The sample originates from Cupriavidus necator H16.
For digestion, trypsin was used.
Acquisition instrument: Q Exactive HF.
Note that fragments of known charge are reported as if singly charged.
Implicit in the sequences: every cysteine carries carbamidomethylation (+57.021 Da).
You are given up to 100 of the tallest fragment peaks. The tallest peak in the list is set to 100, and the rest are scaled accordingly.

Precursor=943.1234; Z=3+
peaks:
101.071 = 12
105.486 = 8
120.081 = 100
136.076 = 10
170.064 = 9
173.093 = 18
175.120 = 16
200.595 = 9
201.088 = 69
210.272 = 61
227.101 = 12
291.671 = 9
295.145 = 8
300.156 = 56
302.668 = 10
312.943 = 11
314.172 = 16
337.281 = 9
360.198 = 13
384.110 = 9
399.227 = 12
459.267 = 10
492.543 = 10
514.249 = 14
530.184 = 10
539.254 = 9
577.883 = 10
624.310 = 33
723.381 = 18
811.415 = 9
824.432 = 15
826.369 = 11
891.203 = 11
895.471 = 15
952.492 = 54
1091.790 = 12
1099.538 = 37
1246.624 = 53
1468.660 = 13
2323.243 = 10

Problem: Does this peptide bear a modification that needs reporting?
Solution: Nope.

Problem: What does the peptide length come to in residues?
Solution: Residues: 26.

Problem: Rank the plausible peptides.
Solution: AEVVDPSLQGDNDQIFFGATVTYANR, probability 0.99

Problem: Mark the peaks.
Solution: 175.120 (y1+) | 360.198 (y3+) | 624.310 (y5+) | 723.381 (y6+) | 824.432 (y7+) | 895.471 (y8+) | 952.492 (y9+) | 1099.538 (y10+) | 1246.624 (y11+) | 201.088 (b2+) | 300.156 (b3+) | 399.227 (b4+) | 514.249 (b5+) | 811.415 (b8+) | 1468.660 (b14+) | 173.093 (a2+) | 295.145 (internal-FF) | 314.172 (internal-VVD) | 101.071 (imm(Q)) | 120.081 (imm(F)) | 136.076 (imm(Y))

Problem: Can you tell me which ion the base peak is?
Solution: m/z 120.081, ion imm(F), the immonium ion of phenylalanine.

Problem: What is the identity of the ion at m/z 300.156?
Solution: The peak at m/z 300.156 is the ion b3+, which here means the first 3 residues (AEV), charge 1+.